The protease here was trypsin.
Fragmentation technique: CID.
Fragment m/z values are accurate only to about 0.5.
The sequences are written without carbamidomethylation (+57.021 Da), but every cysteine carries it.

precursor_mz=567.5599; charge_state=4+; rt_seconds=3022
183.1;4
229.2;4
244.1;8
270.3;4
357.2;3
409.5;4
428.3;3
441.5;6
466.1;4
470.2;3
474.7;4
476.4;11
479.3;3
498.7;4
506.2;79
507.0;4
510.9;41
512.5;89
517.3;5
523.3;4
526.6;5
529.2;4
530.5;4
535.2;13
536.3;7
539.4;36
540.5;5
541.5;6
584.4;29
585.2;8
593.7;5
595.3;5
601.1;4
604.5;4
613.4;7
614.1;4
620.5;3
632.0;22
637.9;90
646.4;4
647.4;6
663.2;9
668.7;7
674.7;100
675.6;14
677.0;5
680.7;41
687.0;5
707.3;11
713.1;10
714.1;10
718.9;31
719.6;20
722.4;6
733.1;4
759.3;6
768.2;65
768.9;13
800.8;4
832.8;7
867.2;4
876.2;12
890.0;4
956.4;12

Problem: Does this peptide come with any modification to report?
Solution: Nope.

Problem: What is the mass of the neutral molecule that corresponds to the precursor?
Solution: Computed: 2266.210 Da. Method: (m/z − 1.00728) × 4.

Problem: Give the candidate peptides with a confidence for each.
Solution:
1) LDQCSEPLVRPSAFKPVVPK [99%]

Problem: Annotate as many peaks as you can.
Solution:
b2 229.2
y2 244.1
b3 357.2
y14^3+ 512.5
b4 517.3
y10^2+ 535.2
y5 539.4
y5 isotope 540.5
y16^3+ 584.4
y11^2+ 613.4
y17^3+ 637.9
y12^2+ 663.2
y18^3+ 680.7
y13^2+ 719.6
y14^2+ 768.2
y16^2+ 876.2
y17^2+ 956.4

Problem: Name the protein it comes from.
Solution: Leucine zipper putative tumor suppressor 3 (Lzts3, A2AHG0, Mus musculus), residues 181 to 200 (not unique: other genes encoding it, 1).

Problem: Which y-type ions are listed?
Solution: y2, y5, y10, y11, y12, y13, y14, y16, y17 and y18.